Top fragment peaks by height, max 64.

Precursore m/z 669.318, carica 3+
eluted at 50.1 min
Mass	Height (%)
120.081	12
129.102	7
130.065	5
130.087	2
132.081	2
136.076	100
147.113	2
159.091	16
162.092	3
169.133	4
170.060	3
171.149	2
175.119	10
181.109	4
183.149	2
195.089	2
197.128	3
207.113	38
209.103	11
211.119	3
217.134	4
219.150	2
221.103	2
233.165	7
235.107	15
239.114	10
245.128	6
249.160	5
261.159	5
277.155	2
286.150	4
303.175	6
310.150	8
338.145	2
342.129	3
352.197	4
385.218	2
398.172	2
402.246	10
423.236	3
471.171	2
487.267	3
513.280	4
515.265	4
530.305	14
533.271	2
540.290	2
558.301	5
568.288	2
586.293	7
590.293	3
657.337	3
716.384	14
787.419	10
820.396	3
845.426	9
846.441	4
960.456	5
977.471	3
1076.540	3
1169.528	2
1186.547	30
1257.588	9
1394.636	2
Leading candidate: YAYLTHAPEDEWQVQR [confident]
Mods: none
Bonds covered: 12 of 15
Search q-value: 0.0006
Neutral mass: 2004.932 Da
Order taken from the database: Y1-A2, L4-T5, P8-E9
Fragment assignments:
136.08	Y immonium
159.09	W immonium
175.12	y1
181.11	internal HA-CO
207.11	a2
209.10	internal HA
211.12	internal TH-CO
221.10	internal TH-H2O
235.11	b2
239.11	internal TH
249.16	internal YL-CO
277.16	internal YL
286.15	y2-NH3
303.18	y2
310.15	internal THA
342.13	internal PED
352.20	internal LTH
385.22	y3-NH3
398.17	b3
402.25	y3
423.24	internal LTHA
471.17	internal PEDE
513.28	y4-NH3
515.27	internal YLTH
530.31	y4
716.38	y5
820.40	b7
845.43	y6
960.46	y7
1169.53	y9-NH3
1186.55	y9
1257.59	y10
1394.64	y11

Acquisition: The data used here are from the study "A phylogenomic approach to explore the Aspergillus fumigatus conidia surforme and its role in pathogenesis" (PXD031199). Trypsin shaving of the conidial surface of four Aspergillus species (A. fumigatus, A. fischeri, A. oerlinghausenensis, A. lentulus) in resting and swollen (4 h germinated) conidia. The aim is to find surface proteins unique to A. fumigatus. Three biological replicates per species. Sample conditions: material: conidial surface peptides (trypsin shaving); medium: potato dextrose agar. Proteins were subjected to digestion with trypsin. Instrument used: Q Exactive HF.